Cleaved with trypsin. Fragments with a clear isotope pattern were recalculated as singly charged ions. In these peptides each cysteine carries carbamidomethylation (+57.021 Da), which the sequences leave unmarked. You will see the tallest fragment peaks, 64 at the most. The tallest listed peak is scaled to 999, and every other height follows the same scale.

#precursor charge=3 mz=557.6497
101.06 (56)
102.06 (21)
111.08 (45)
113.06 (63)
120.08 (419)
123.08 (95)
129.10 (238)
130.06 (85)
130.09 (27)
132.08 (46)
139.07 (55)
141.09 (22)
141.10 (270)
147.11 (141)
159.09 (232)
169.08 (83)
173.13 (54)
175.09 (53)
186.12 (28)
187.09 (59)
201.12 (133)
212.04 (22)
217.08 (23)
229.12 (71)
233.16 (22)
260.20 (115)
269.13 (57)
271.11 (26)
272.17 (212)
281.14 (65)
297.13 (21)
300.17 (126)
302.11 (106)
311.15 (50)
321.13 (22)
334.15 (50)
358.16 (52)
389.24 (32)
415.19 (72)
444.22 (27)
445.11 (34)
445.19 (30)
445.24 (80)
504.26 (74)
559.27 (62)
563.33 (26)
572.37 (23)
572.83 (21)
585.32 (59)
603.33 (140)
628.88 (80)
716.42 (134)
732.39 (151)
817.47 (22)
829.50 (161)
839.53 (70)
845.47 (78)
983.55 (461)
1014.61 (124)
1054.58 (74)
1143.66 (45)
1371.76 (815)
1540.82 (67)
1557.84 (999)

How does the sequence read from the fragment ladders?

The precursor appears at m/z 557.6497 with charge 3+; its neutral mass is 1669.927 Da.

The y series goes from the C-terminus, and its starting value is water plus a proton (19.018):
y1 147.11: +128.09 = K
y2 260.20: +113.09 = L/I
y3 389.24: +129.04 = E
y4 504.26: +115.02 = D
y5 603.33: +99.07 = V
y6 716.42: +113.09 = L/I
y7 829.50: +113.08 = L/I
y9 1014.61: +185.11 = possibly G + K (order not shown)
y10 1143.66: +129.05 = E
y12 1371.76: +228.10 = possibly D + L/I, or E + V, or M + P, or N + N (order not shown)
y13 1557.84: +186.08 = W
Mass difference, last y ion to MH+: 113.09 = L/I

Starting from a proton (1.007), the b series reads from the N-terminus:
b2 300.17: +299.16 = possibly L/I + W (order not shown)
b3 415.19: +115.02 = D

Joining the ladders at b 415.19 and y 1143.66: 113.09 = L/I

From these steps alone: LWDLE<gap 185.11>LLVDELK. Mass does not tell L from I, so L stands for either.

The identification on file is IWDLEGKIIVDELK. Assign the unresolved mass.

185.11 = GK (calculated 185.116)
The whole peptide comes to 1669.929 Da, against 1669.927 measured.

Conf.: near certain, 99%
Peak identities: 102.06 [immonium E] | 129.10 [y1-H2O] | 130.09 [y1-NH3] | 147.11 [y1] | 159.09 [immonium W] | 186.12 [internal GK] | 201.12 [internal DL-CO] | 229.12 [internal DL] | 260.20 [y2] | 272.17 [a2] | 300.17 [b2] | 302.11 [internal WD] | 358.16 [internal DLE] | 389.24 [y3] | 415.19 [b3] | 504.26 [y4] | 563.33 [y10-H2O++] | 585.32 [y5-H2O] | 603.33 [y5] | 628.88 [y11++] | 716.42 [y6] | 829.50 [y7] | 1014.61 [y9] | 1143.66 [y10] | 1371.76 [y12] | 1540.82 [y13-NH3] | 1557.84 [y13]